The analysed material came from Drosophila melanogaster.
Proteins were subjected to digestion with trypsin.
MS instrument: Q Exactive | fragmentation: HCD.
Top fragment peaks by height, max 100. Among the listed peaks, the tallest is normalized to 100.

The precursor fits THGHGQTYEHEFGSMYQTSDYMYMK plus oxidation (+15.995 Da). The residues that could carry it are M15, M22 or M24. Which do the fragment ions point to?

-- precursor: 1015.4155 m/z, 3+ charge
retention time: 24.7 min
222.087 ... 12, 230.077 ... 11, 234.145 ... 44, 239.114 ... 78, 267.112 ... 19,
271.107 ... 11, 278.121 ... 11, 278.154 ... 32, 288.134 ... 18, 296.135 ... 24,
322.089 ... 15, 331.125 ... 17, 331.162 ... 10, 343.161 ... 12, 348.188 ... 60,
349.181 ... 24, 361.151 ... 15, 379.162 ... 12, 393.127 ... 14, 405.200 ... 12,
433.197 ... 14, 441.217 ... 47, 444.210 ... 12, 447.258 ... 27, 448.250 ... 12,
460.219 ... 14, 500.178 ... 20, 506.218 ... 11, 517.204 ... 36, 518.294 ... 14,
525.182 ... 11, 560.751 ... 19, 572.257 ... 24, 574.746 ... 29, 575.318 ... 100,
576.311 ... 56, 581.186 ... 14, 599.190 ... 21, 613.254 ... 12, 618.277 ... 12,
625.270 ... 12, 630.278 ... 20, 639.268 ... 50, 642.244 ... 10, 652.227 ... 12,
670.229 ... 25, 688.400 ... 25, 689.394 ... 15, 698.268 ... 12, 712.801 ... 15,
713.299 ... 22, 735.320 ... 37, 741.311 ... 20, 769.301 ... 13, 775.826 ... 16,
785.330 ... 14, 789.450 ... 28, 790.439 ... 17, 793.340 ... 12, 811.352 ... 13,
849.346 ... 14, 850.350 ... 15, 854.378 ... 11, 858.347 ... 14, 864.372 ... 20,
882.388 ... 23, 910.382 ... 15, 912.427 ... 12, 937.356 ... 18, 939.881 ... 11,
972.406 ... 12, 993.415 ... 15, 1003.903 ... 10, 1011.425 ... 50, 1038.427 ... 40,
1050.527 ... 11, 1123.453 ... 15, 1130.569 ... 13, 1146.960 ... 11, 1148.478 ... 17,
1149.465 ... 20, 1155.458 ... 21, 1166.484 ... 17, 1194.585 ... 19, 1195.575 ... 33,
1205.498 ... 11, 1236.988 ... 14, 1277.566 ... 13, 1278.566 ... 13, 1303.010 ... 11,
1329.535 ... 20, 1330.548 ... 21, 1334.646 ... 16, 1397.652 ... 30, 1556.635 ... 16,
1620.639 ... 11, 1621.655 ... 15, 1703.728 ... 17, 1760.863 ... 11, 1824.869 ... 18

It sits on M15: THGHGQTYEHEFGSM[Oxidation]YQTSDYMYMK. Judged by y4+ at 572.257, y5+ at 735.320 and y8+ at 1038.427, the fit is to M15 and not to M22. y3+ at 441.217, y5+ at 735.320 and y8+ at 1038.427 can be explained by M15 but not by M24.

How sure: high, 99%
What each peak is: b2+ (239.114), b3-H2O+ (278.121), y2+ (278.154), b3+ (296.135), a4+ (405.200), b4+ (433.197), y3+ (441.217), b9++ (506.218), y4+ (572.257), b10++ (574.746), b6+ (618.277), b11++ (639.268), b12++ (712.801), b12++ 13C (713.299), y5+ (735.320), b13++ (741.311), b14-H2O++ (775.826), b15-H2O++ (849.346), y6+ (850.350), b15++ (858.347), b8-H2O+ (864.372), b8+ (882.388), b16++ (939.881), b9-H2O+ (993.415), b17++ (1003.903), b9+ (1011.425), y8+ (1038.427), b20-NH3++ (1146.960), b10+ (1148.478), y9-NH3+ (1149.465), b20++ (1155.458), y9+ (1166.484), b21++ (1236.988), y10+ (1329.535), y10+ 13C (1330.548), y13-CH4SO+ (1556.635), y13+ (1620.639), y13+ 13C (1621.655)